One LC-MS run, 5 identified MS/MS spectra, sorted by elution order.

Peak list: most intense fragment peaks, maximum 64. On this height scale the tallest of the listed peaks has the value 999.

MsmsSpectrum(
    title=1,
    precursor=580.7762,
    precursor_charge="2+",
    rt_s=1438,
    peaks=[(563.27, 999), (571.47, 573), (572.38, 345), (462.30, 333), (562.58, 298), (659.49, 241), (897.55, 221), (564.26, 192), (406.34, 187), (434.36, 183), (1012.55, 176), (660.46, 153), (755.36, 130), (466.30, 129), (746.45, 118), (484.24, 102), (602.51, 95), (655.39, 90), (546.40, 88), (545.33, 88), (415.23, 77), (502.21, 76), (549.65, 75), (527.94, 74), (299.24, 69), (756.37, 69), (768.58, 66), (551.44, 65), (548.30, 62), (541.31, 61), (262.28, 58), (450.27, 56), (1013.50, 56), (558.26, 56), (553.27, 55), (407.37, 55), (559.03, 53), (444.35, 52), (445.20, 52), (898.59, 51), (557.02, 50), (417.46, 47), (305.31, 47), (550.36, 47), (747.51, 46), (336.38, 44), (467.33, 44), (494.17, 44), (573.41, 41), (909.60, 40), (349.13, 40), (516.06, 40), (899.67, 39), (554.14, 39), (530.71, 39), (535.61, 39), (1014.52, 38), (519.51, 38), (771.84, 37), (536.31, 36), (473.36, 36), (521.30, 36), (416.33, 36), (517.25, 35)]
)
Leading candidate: [-17.0265]-QSDTSGPVTASK
Confidence in the match: high, 99%
Matched peaks: y3+ at 305.31, y4+ at 406.34, y6+ at 602.51, y7+ at 659.49, y8+ at 746.45, b4+ at 415.23, b5+ at 502.21, b8+ at 755.36, b11+ at 1014.52, b5-H2O+ at 484.24, b6-H2O+ at 541.31, parent-H2O++ at 571.47, y4+ isotope at 407.37, y8+ isotope at 747.51, b8+ isotope at 756.37

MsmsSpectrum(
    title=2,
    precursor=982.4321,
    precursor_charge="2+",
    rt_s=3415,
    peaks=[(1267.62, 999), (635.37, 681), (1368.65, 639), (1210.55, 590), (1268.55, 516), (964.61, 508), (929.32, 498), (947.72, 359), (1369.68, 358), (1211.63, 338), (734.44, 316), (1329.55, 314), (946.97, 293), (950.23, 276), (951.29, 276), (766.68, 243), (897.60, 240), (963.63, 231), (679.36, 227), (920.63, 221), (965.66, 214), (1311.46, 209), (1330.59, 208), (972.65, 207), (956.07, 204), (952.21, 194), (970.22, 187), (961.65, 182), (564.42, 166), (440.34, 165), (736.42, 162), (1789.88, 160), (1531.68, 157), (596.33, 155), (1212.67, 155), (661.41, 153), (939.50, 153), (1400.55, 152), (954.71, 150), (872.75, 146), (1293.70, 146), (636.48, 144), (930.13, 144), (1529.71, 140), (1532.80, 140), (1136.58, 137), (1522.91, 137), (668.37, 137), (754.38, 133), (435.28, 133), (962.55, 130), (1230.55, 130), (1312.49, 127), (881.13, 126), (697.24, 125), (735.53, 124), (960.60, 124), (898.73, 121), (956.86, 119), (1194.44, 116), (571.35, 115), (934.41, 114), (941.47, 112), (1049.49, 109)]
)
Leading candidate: DSTEYTGPESYVAEM[+15.9949]IR
Confidence in the match: high, 99%
Matched peaks: y3+ at 435.28, y4+ at 564.42, y5+ at 635.37, y6+ at 734.44, y7+ at 897.60, y10+ at 1210.55, y11+ at 1267.62, y12+ at 1368.65, y13+ at 1531.68, y13++ at 766.68, b5+ at 596.33, b6+ at 697.24, b7+ at 754.38, b11+ at 1230.55, b12+ at 1329.55, b13+ at 1400.55, b14+ at 1529.71, b16+ at 1789.88, b6-H2O+ at 679.36, b7-H2O+ at 736.42, b10-H2O+ at 1049.49, b12-H2O+ at 1311.46, y5+ isotope at 636.48, y6+ isotope at 735.53, y7+ isotope at 898.73, y10+ isotope at 1211.63, y11+ isotope at 1268.55, b12-H2O+ isotope at 1312.49, b12+ isotope at 1330.59, y12+ isotope at 1369.68, y13+ isotope at 1532.80

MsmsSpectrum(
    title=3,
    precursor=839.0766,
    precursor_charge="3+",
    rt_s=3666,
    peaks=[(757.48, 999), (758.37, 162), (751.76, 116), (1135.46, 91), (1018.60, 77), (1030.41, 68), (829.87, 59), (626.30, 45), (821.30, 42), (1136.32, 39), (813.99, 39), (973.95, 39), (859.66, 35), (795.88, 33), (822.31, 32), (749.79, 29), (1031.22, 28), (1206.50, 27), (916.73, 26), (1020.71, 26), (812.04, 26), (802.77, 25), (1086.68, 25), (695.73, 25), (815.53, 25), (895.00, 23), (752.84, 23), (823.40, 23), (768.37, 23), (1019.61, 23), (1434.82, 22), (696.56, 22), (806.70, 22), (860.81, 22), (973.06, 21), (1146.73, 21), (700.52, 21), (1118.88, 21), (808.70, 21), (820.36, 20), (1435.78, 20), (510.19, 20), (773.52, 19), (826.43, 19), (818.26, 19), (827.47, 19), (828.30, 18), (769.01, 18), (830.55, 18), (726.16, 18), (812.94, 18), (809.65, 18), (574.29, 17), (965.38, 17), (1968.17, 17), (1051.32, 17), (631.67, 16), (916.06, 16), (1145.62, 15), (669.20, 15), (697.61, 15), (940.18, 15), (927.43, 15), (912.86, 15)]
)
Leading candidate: MDPLNNINVDKDKPYLYC[+57.0215]FR
Confidence in the match: high, 99%
Matched peaks: y7+ at 1018.60, y8+ at 1146.73, y13++ at 859.66, y15++ at 973.06, y17++ at 1086.68, y18++ at 1135.46, y18+++ at 757.48, y7+ isotope at 1019.61

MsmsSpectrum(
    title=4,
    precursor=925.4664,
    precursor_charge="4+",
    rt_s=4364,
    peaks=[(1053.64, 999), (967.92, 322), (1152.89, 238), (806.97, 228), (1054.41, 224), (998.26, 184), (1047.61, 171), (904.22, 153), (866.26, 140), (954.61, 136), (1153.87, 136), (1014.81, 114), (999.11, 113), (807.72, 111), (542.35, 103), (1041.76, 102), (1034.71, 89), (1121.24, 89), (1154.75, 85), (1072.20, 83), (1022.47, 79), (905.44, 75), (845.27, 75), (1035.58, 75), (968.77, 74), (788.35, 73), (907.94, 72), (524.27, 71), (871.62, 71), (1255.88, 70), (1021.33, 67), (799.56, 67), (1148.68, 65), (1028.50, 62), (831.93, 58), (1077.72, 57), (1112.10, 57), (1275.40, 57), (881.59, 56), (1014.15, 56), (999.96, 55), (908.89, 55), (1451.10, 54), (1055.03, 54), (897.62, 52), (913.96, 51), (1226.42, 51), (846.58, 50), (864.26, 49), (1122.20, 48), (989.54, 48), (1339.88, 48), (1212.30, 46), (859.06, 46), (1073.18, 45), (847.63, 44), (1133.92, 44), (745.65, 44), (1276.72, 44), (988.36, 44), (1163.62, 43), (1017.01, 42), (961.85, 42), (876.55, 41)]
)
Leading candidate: LSVEIPC[+57.0215]PPPVSEADLSTDEKGEVQM[+15.9949]EFIQLPK
Confidence in the match: fairly high, 90%
Matched peaks: y6+ at 745.65, y15++ at 904.22, y16++ at 954.61, y17++ at 998.26, y19++ at 1112.10, y21++ at 1212.30, y22++ at 1255.88, y26+++ at 967.92, y28+++ at 1053.64, b5+ at 542.35, b7+ at 799.56, b12+ at 1276.72, b25++ at 1339.88, b5-H2O+ at 524.27

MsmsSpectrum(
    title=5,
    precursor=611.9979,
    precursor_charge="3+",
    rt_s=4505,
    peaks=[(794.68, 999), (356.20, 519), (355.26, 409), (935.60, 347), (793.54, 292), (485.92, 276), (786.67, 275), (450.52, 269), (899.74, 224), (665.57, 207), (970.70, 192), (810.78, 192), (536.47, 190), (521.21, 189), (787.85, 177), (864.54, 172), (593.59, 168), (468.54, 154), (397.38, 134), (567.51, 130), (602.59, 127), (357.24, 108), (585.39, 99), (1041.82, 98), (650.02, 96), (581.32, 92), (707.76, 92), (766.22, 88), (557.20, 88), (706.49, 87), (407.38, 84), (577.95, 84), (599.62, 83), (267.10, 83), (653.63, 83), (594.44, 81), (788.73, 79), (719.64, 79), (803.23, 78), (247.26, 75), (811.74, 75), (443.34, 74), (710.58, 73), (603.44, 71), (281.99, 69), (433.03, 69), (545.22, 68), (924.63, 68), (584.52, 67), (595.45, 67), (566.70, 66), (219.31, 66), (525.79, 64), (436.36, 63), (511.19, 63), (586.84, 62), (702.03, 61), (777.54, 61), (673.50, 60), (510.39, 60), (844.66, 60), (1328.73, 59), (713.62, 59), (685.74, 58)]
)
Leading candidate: FVGGIAQIIAAQEEM[+15.9949]LK
Confidence in the match: high, 99%
Matched peaks: y3+ at 407.38, y4+ at 536.47, y5+ at 665.57, y6+ at 793.54, y6++ at 397.38, y7+ at 864.54, y7++ at 433.03, y8+ at 935.60, y8++ at 468.54, y10++ at 581.32, y14++ at 766.22, y15++ at 794.68, b2+ at 247.26, b7+ at 673.50, b8+ at 786.67, b9+ at 899.74, b9++ at 450.52, b10+ at 970.70, b10++ at 485.92, b11+ at 1041.82, b12++ at 585.39, b13++ at 650.02, a2+ at 219.31, b8+ isotope at 787.85

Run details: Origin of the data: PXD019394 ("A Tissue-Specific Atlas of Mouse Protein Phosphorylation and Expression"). In terms of species, the sample is from Mus musculus. Sample conditions: run type: fraction series; material: brain; extract: whole proteome, in-gel tryptic digest; fraction: 2. The sample was digested using trypsin. The spectra come from LTQ Orbitrap, and fragmentation was by CID. Fragments were measured at unit resolution, so match them within 0.5 m/z.